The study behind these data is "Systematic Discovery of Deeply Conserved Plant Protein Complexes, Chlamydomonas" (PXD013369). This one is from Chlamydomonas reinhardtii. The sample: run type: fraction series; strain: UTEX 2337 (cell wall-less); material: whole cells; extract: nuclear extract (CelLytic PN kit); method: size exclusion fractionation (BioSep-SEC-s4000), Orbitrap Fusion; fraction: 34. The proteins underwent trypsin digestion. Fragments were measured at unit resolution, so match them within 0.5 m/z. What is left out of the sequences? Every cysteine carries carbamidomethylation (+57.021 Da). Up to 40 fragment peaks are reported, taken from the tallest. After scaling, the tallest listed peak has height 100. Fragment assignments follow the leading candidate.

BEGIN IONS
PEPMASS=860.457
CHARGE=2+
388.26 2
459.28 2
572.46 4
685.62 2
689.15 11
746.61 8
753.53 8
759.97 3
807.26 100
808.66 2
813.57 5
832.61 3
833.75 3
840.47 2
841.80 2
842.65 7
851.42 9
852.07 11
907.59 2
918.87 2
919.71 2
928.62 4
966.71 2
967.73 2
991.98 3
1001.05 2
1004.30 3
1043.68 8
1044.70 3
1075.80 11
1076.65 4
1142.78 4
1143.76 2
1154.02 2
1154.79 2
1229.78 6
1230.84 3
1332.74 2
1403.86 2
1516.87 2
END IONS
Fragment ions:
ion	m/z
y4	388.26
y5 +A	459.28
y6 +L	572.46
y7 +I	685.62
y8 +K	813.57
y9 +D	928.62
y10 +D	1043.68
y11 +V	1142.78
y12 +S	1229.78
y13^2+ +F	689.15
y14^2+ +D	746.61
b8	907.59
b12	1332.74
b13 +A	1403.86
b14 +L	1516.87
parent-H2O^2+	851.42
y10 isotope	1044.70
y11 isotope	1143.76
y12 isotope	1230.84
Top candidate: EVDFSVDDKILAALGK
Conf.: high
Elemental formula: C77H126N18O26 | Matched intensity: 32% | Cleavages seen: 13 of 15 | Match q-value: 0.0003 | Neutral mass: 1718.899 Da | Order taken from the database: E1-V2, G15-K16